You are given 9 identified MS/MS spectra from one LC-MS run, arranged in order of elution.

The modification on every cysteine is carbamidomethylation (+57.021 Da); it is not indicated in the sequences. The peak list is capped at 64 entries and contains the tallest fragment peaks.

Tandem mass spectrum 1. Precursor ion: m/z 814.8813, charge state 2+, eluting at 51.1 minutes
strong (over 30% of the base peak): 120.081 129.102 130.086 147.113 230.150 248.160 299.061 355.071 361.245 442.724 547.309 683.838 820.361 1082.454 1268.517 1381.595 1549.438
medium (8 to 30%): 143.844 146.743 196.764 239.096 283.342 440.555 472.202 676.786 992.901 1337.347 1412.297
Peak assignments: y1 (147.113); y2 (248.160); b11 (1268.517); b9 (1082.454); y1-H2O (129.102); y5 (547.309); b7 (820.361); y1-NH3 (130.086); y12^2 (683.838); y2-H2O (230.150); b12 (1381.595); y3 (361.245); imm. F (120.081)
Candidate: FDEGRNTFDGELTK
Posterior probability: 90%
Could also be: none in contention
Chemical formula: C70H105N19O26

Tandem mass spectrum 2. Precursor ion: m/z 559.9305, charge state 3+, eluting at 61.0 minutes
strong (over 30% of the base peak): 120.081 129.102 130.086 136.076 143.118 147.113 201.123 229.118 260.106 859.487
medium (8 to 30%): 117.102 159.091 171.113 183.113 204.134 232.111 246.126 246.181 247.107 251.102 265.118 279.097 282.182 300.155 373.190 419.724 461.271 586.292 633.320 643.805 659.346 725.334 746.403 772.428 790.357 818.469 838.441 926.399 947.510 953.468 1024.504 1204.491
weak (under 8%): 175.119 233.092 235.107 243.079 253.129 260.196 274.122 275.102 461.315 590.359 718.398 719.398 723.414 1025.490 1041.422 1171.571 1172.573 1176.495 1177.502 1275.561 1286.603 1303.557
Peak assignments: a2 (201.123); imm. Y (136.076); b2 (229.118); y1 (147.113); internal-AV-CO (143.118); y1-NH3 (130.086); imm. F (120.081); y1-H2O (129.102); y12^2 (725.334); internal-AV (171.113); y10^2 (586.292); internal-YD (279.097); y7 (838.441); y2 (246.181); y11^2 (643.805); y9 (1024.504); y8 (953.468); internal-YS (251.102); y7^2 (419.724); y10 iso1 (1172.573); y11 (1286.603); y10 (1171.571); y6 (723.414); internal-YS-H2O (233.092)
Candidate: VEYDFADDRYSAVK
Posterior probability: 99%
Could also be: none in contention
Chemical formula: C75H108N18O26

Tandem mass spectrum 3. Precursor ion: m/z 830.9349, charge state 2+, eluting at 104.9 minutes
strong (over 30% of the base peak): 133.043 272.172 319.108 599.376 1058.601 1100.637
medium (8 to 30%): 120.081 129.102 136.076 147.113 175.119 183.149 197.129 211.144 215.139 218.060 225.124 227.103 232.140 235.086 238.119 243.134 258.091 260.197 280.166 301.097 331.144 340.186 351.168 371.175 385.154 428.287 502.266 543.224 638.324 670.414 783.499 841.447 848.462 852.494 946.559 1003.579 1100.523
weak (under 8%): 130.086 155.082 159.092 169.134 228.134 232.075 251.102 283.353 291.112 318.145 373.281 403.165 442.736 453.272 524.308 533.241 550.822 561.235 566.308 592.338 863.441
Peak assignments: y10 (1100.637); y5 (599.376); imm. C(cam) (133.043); internal-CGT (319.108); y6 (670.414); imm. Y (136.076); a2 (215.139); internal-PGYLA (502.266); y1-H2O (129.102); internal-PEI (340.186); y1 (147.113); y7 (783.499); b3-H2O (385.154); internal-CGT-H2O (301.097); y2 (260.197); b2 (243.134); b5-H2O (543.224); b2-H2O (225.124); y9 (1003.579); internal-LCG (331.144); y8 (946.559); internal-PGY (318.145); y10^2 (550.822); b3 (403.165); y11-H2O^2 (592.338); internal-PEIL (453.272); b5 (561.235); y1-NH3 (130.086); y3 (373.281); a5 (533.241)
Candidate: ELCGTPGYLAPEILK
Posterior probability: 99%
Could also be: none in contention
Chemical formula: C75H121N17O23S

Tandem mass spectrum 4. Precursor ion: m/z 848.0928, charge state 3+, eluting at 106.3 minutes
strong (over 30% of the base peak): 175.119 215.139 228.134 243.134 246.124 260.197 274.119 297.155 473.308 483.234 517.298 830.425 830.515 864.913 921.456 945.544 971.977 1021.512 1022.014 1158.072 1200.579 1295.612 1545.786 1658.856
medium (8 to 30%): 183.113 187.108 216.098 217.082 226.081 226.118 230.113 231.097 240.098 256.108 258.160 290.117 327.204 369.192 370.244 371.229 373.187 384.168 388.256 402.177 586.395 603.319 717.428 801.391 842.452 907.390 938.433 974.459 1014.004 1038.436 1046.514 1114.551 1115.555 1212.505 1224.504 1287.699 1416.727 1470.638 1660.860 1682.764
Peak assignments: y17^2 (971.977); y18^2 iso1 (1022.014); y18^2 (1021.512); y11 (1200.579); b3 (228.134); b5-H2O (483.234); b4-H2O (297.155); y7 (830.425); y20^2 (1158.072); y4 (517.298); y15^2 (864.913); y16^2 (921.456); y2 (260.197); internal-VSW (373.187); y19^2 (1114.551); y3-NH3 (371.229); y3-H2O (370.244); y3 (388.256)
Candidate: AGVSWVTLEWGRPEGSPSEEQLK
Posterior probability: 99%
Could also be: none in contention
Chemical formula: C113H172N30O37

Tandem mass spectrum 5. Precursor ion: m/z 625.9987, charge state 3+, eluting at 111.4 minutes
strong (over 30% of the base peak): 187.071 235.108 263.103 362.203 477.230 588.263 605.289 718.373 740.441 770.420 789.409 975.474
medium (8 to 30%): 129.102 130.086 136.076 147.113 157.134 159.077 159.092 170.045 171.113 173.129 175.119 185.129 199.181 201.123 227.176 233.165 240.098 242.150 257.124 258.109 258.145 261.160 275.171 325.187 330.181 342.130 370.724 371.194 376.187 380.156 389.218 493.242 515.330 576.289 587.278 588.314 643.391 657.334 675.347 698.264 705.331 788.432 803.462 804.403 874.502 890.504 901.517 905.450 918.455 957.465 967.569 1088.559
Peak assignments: y9 (975.474); y5 (605.289); y6 (718.373); y7 (789.409); y4 (477.230); y5-NH3 (588.263); internal-GE (187.071); y3 (362.203); b7-H2O (770.420); a2 (233.165); b6-H2O (657.334); y1 (147.113); b7 (788.432); y5-H2O (587.278); b6 (675.347); internal-AI-CO (157.134); y1-H2O (129.102); internal-LL-CO (199.181); internal-GEA (258.109); internal-QQ (257.124); y1-NH3 (130.086); internal-LQ (242.150); internal-SL (201.123); internal-LL (227.176); y10 (1088.559); b5 (588.314); internal-AS (159.077); y8 (918.455); internal-SL-CO (173.129); internal-GEA-H2O (240.098); b3 (389.218); b2 (261.160); internal-AI (185.129); y2-NH3 (258.145); y9-H2O (957.465); b8 (901.517); internal-LGEA (371.194); internal-LG (171.113); y2 (275.171)
Candidate: FLQQASLLGEAIQDSQK
Posterior probability: 99%
Could also be: none in contention
Chemical formula: C82H134N22O28

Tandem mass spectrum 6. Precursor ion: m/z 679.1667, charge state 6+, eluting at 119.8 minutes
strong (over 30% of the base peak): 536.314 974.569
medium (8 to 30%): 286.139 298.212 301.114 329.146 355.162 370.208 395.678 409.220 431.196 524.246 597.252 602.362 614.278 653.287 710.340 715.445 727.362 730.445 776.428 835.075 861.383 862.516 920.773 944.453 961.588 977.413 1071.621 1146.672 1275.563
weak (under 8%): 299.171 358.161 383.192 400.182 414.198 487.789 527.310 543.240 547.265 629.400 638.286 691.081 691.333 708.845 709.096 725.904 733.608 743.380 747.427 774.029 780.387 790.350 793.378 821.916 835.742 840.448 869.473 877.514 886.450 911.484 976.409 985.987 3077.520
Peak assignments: y5 (653.287); y3 (409.220); b7 (727.362); y11 (1275.563); y4 (524.246); y7^2 (431.196); internal-NAD (301.114); y7 (861.383); y6^2 (395.678); y24^3 (920.773); internal-DVA (286.139); internal-NDV (329.146); y21^3 (835.075); b7-NH3 (710.340); y25^3 (944.453); b3 (298.212); b9 (911.484); y8 (976.409); internal-DEL (358.161); y6 (790.350); y11^2 (638.286); b8 (840.448); internal-INA (299.171); internal-ANDV (400.182); internal-INAD (414.198); b29-NH3 (3077.520)
Candidate: ALINADELANDVAGAEALLDRHQEHKGEIDAHEDSFR
Posterior probability: 90%
Could also be: none in contention
Chemical formula: C172H269N53O62

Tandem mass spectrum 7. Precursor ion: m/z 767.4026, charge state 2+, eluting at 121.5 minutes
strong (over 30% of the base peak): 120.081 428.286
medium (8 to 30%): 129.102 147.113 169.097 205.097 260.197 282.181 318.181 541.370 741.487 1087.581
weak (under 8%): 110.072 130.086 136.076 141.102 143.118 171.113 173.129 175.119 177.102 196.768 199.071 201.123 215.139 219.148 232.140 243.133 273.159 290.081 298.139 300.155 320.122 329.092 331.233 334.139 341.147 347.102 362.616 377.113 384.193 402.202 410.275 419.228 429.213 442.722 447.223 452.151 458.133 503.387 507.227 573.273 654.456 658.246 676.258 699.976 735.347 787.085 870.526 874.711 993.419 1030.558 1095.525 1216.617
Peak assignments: y4 (428.286); imm. F (120.081); internal-PA (169.097); y10 (1087.581); b2 (205.097); y1-H2O (129.102); internal-IPA (282.181); y1 (147.113); y2 (260.197); b3 (318.181); y7 (741.487); y5 (541.370); y11 (1216.617); y1-NH3 (130.086); y8 (870.526); internal-GL-CO (143.118); internal-GL (171.113); y3 (331.233); y6 (654.456); internal-LE (243.133); internal-LE-CO (215.139); y9 (1030.558); internal-GLE (300.155); internal-SL (201.123); a2 (177.102); internal-CES (377.113); internal-PA-CO (141.102); a4 (419.228); internal-EGC-H2O (329.092); b4-H2O (429.213); internal-SL-CO (173.129); internal-CE (290.081); b4 (447.223); internal-EGC (347.102); y4-H2O (410.275)
Candidate: FGLEGCESLIPALK
Posterior probability: 99%
Could also be: none in contention
Chemical formula: C69H112N16O21S

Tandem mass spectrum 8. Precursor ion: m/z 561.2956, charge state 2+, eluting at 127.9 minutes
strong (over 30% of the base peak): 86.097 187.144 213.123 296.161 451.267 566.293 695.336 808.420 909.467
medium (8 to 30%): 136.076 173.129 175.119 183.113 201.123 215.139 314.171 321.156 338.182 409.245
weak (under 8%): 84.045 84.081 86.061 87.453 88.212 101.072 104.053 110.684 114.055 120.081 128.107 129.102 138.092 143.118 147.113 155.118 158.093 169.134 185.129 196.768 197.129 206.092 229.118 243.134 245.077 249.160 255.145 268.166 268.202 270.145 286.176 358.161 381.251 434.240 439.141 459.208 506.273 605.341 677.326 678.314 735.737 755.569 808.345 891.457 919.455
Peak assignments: y5 (695.336); b3-H2O (296.161); b2 (213.123); internal-TI-CO (187.144); y3 (451.267); imm. L/I (86.097); y6 (808.420); y7 (909.467); y4 (566.293); y1 (175.119); b3 (314.171); internal-VT-H2O (183.113); internal-TI (215.139); internal-VT (201.123); internal-VT-CO (173.129); imm. Y (136.076); y2-NH3 (321.156); y2 (338.182); b4-H2O (409.245); internal-TI-H2O (197.129); y5-H2O (677.326); internal-IED (358.161); b1 (114.055); y1-NH3 (158.093); a2 (185.129); internal-ED (245.077); y5-NH3 (678.314); imm. E-H2O (84.045); internal-TIED (459.208); y3-NH3 (434.240); internal-DL (229.118); a1 (86.061); a3 (286.176); internal-IE (243.134); y7-H2O (891.457)
Candidate: [Acetyl]-AVTIEDLYR
Posterior probability: 99%
Could also be: none in contention
Chemical formula: C50H80N12O17

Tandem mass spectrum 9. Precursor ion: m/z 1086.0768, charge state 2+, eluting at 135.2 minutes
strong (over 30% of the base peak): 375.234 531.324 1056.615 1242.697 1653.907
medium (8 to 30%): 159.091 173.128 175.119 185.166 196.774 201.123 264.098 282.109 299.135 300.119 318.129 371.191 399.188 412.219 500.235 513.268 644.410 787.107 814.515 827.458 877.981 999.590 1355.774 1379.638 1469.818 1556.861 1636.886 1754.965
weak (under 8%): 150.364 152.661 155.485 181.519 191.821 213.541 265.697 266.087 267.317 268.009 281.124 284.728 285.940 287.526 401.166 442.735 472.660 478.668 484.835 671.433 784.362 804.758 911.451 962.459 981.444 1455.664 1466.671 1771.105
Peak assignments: y16 (1653.907); y11 (1056.615); y12 (1242.697); y5 (531.324); y3 (375.234); b5-H2O (500.235); b3-H2O (300.119); y17 (1754.965); y8 (814.515); y14 (1469.818); internal-PSN (299.135); y10 (999.590); b3 (318.129); y1 (175.119); internal-PSNL (412.219); y13 (1355.774); y15 (1556.861); y6 (644.410); imm. W (159.091); internal-TV (201.123); b4-H2O (399.188); y16-NH3 (1636.886); internal-TV-CO (173.128); y17^2 (877.981); y16^2 (827.458); b9-H2O (911.451); internal-PSN-H2O (281.124)
Candidate: ESTVTPSNLWGGQGLLGVSIR
Posterior probability: 99%
Could also be: none in contention
Chemical formula: C95H155N27O31

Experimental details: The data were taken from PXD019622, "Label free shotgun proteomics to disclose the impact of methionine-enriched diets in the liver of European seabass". The sample under study is from Dicentrarchus labrax. Conditions of this sample: material: liver; time: 85 days of feeding. The protease used was trypsin. The instrument was Q Exactive.